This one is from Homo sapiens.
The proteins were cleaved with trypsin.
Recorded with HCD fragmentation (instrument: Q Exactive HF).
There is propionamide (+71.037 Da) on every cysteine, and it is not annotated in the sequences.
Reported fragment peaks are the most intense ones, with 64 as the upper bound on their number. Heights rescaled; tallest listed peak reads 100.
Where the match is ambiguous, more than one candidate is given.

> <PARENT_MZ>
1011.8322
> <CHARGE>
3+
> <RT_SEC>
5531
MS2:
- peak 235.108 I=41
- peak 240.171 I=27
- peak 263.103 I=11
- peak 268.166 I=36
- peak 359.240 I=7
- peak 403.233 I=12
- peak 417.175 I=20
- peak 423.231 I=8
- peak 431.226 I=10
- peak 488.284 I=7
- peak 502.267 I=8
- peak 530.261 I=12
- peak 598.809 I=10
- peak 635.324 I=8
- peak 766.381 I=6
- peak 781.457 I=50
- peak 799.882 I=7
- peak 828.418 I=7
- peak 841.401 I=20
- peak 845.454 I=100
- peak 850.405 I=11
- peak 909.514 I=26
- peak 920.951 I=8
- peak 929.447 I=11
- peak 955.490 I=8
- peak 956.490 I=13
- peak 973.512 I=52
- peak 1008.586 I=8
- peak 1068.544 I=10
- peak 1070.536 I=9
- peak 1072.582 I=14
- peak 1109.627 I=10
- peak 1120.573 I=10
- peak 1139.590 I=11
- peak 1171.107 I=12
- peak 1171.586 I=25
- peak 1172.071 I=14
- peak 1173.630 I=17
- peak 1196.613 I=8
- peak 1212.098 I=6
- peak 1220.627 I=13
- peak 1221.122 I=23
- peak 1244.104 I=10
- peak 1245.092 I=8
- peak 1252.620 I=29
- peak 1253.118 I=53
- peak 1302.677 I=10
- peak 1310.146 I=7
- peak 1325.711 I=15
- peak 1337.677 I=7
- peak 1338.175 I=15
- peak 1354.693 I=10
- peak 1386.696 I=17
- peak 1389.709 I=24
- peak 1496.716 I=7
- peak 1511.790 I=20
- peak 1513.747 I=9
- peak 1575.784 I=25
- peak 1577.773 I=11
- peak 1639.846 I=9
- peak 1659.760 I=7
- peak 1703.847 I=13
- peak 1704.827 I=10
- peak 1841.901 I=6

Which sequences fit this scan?
DFPGIYTTINAHQWSETVQPIM[Oxidation]EALR
Match probability: 99%

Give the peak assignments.
y7: 845.454
y21^2+ iso1: 1253.118
y8: 973.512
y7-CH4SO: 781.457
a2: 235.108
internal-PGI: 268.166
y21^2+: 1252.620
y8-CH4SO: 909.514
y13: 1575.784
y12: 1389.709
y13-CH4SO: 1511.790
b4: 417.175
y10: 1173.630
y23^2+ iso1: 1338.175
y12-CH4SO: 1325.711
y9: 1072.582
y14: 1703.847
b5: 530.261
b2: 263.103
internal-PGIY: 431.226
y21-NH3^2+: 1244.104
y19^2+: 1120.573
y11: 1302.677
y10-CH4SO: 1109.627
y14-CH4SO: 1639.846
a5: 502.267
y8-H2O: 955.490
y5: 635.324
y9-CH4SO: 1008.586
y7^2+: 423.231
y15^2+: 920.951
y4: 488.284
y7-NH3: 828.418
y3: 359.240
y23^2+: 1337.677